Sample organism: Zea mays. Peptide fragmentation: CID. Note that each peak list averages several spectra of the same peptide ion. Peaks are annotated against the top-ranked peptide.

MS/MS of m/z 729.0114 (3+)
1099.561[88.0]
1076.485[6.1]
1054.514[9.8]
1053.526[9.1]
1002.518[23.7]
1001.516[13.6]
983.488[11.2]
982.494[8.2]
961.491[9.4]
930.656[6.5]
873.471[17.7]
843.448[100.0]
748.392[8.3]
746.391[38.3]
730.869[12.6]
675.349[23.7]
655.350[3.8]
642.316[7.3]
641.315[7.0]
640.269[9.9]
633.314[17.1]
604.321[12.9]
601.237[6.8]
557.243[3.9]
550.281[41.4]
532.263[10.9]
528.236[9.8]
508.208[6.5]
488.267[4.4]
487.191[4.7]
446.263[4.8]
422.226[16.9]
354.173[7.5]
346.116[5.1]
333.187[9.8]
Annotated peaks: 843.448: y7; 746.391: y6; 633.314: y5; 422.226: y7++; 1001.516: y9; 983.488: y9-H2O; 532.263: y4; 640.269: b6
Proposed sequence: GYNFASTWEQSAPLTEQQK
How sure: 90%
Close rivals: none
Modified residues: none | Molecular formula: C97H141N25O33 | Calculated mass: 2184.0124 Da | Matched intensity: 38% | Residues whose order the peaks leave open: G1-S6, T7-Q10, S11-A12, E16-K19